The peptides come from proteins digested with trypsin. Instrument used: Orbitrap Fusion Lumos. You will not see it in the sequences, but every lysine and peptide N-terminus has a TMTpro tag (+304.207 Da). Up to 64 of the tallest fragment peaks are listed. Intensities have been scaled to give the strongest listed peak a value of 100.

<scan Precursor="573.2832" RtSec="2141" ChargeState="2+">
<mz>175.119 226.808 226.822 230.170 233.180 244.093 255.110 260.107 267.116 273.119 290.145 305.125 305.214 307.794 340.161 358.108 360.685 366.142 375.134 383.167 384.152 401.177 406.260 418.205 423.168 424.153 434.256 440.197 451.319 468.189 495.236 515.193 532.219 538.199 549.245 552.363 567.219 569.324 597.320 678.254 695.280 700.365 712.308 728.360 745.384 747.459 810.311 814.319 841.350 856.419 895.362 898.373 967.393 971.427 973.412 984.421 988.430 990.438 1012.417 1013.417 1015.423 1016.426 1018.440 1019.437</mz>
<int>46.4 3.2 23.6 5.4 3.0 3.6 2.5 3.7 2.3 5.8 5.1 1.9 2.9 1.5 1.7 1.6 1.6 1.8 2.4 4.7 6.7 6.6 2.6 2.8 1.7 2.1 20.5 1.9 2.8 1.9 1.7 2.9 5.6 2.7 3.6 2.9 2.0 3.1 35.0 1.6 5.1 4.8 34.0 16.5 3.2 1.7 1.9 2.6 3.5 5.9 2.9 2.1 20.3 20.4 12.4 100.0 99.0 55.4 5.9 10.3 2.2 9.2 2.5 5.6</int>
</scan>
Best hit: EFM(ox)AGDR, 95%
Molecular formula: C42[13C]7H77N11[15N]2O16S
Precursor mass error: +1.0 ppm
Bonds covered: 4 of 6
Assigned peaks: y1+ = 175.119, y2+ = 290.145, y4+ = 418.205, y6+ = 712.308, b1+ = 434.256, b3+ = 728.360, b5+ = 856.419, y2-NH3+ = 273.119, y4-NH3+ = 401.177, y6-NH3+ = 695.280, a1+ = 406.260, a3+ = 700.365, int AGD = 244.093, int FM(ox)AG = 423.168, cleaved tag = 305.214